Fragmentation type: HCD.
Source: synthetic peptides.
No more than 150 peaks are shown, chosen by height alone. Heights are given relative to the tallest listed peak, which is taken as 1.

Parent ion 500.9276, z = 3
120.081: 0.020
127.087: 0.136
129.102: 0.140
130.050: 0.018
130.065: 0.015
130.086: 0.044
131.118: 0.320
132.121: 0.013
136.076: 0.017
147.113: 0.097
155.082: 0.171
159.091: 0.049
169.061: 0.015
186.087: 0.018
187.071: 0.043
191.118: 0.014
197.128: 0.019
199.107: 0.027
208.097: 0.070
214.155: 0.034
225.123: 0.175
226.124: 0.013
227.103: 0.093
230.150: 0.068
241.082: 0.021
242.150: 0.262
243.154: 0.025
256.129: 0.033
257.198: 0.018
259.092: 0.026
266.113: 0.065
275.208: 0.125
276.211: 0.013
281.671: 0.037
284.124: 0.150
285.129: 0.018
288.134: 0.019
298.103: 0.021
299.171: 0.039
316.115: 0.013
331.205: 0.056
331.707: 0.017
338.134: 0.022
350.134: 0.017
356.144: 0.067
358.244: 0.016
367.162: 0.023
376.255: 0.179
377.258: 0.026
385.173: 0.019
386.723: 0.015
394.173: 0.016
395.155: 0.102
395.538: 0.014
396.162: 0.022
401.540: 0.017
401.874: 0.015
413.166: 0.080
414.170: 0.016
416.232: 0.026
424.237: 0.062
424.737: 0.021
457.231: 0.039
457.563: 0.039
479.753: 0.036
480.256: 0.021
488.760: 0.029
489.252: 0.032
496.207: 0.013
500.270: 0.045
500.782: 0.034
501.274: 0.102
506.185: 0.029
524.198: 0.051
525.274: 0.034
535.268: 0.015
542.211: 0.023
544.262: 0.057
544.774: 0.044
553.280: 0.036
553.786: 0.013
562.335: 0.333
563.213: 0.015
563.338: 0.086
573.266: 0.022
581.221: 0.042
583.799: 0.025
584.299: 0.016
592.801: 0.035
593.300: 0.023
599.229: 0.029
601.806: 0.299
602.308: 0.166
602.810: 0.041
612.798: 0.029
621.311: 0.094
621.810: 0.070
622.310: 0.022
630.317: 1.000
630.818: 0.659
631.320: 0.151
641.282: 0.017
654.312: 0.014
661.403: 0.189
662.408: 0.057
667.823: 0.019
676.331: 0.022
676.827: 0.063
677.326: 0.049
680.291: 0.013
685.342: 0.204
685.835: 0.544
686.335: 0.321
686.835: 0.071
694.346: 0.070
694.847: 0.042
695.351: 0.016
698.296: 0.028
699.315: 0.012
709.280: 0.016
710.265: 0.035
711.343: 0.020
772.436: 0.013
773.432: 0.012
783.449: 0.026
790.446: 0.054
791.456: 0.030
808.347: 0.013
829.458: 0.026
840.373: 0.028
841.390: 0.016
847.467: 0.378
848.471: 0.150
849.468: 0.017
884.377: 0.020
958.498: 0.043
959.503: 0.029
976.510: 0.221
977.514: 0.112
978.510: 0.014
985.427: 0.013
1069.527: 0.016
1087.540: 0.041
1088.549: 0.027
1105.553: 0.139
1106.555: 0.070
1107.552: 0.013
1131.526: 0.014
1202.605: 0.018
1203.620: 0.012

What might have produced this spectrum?
- LQGPEEGEVWTKK: 0.99

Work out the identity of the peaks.
127.087 = int(GP-CO) | 129.102 = y1-H2O | 130.086 = y1-NH3 | 147.113 = y1 | 155.082 = int(GP) | 159.091 = W immonium | 169.061 = int(EG-H2O) | 186.087 = int(QG) | 187.071 = int(EG) | 199.107 = int(PE-CO) | 214.155 = a2 | 225.123 = b2-NH3 | 226.124 = b2-NH3 iso1 | 227.103 = int(PE) | 230.150 = int(TK) | 241.082 = int(EE-H2O) | 242.150 = b2 | 243.154 = b2 iso1 | 257.198 = y2-H2O | 259.092 = int(EE) | 266.113 = int(GPE-H2O) | 275.208 = y2 | 276.211 = y2 iso1 | 281.671 = y4^2 | 284.124 = int(GPE) | 285.129 = int(GPE) iso1 | 288.134 = int(WT) | 298.103 = int(EEG-H2O) | 299.171 = b3 | 316.115 = int(EEG) | 331.205 = y5^2 | 331.707 = y5^2 iso1 | 338.134 = int(PEE-H2O) | 356.144 = int(PEE) | 358.244 = y3-H2O | 376.255 = y3 | 377.258 = y3 iso1 | 386.723 = y6-H2O^2 | 401.540 = y10^3 | 401.874 = y10^3 iso1 | 413.166 = int(GPEE) | 414.170 = int(GPEE) iso1 | 416.232 = int(WTK) | 424.237 = y7^2 | 424.737 = y7^2 iso1 | 479.753 = y8-H2O^2 | 480.256 = y8-H2O^2 iso1 | 488.760 = y8^2 | 542.211 = int(PEEGE) | 553.280 = y9^2 | 553.786 = y9^2 iso1 | 562.335 = y4 | 563.338 = y4 iso1 | 592.801 = y10-H2O^2 | 593.300 = y10-H2O^2 iso1 | 601.806 = y10^2 | 602.308 = y10^2 iso1 | 602.810 = y10^2 iso2 | 621.311 = y11-H2O^2 | 621.810 = y11-H2O^2 iso1 | 622.310 = y11-H2O^2 iso2 | 630.317 = y11^2 | 630.818 = y11^2 iso1 | 631.320 = y11^2 iso2 | 641.282 = int(PEEGEV) | 654.312 = b6 | 661.403 = y5 | 662.408 = y5 iso1 | 685.342 = y12-H2O^2 | 685.835 = y12-NH3^2 | 686.335 = y12-NH3^2 iso1 | 686.835 = y12-NH3^2 iso2 | 694.346 = y12^2 | 694.847 = y12^2 iso1 | 695.351 = y12^2 iso2 | 772.436 = y6-H2O | 790.446 = y6 | 791.456 = y6 iso1 | 829.458 = y7-H2O | 840.373 = b8 | 847.467 = y7 | 848.471 = y7 iso1 | 849.468 = y7 iso2 | 958.498 = y8-H2O | 959.503 = y8-H2O iso1 | 976.510 = y8 | 977.514 = y8 iso1 | 978.510 = y8 iso2 | 1087.540 = y9-H2O | 1088.549 = y9-H2O iso1 | 1105.553 = y9 | 1106.555 = y9 iso1 | 1107.552 = y9 iso2 | 1202.605 = y10